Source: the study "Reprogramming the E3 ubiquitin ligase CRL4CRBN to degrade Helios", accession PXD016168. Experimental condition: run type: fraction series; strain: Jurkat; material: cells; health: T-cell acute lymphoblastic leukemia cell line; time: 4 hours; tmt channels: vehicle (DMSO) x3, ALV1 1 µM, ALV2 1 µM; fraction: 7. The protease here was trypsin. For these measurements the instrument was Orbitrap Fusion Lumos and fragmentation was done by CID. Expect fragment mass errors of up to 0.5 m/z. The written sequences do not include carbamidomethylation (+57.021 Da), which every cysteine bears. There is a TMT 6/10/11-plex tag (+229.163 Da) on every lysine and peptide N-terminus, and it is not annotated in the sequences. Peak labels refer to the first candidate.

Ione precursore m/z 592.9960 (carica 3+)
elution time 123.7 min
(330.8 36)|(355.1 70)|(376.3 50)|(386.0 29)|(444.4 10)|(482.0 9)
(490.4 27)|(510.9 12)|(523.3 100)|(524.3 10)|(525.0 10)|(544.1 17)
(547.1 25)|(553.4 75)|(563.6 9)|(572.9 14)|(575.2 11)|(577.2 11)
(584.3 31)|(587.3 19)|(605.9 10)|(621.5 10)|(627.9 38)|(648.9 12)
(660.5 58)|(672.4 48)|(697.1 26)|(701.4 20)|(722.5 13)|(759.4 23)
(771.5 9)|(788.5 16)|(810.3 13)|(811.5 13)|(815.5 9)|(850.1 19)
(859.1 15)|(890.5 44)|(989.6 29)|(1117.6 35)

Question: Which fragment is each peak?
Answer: 330.8 = y3^2 | 376.3 = y1 | 444.4 = y5^2 | 523.3 = y2 | 524.3 = y2+i | 553.4 = y7^2 | 587.3 = precursor-18^3 | 627.9 = b9^2 | 660.5 = y3 | 672.4 = b4 | 759.4 = b5 | 771.5 = y4-17 | 788.5 = y4 | 890.5 = b6 | 989.6 = b7 | 1117.6 = b8

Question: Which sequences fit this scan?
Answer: EVVDSMVQHFK
Certainty: high, 99%

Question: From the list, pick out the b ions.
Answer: b4, b5, b6, b7, b8 and b9.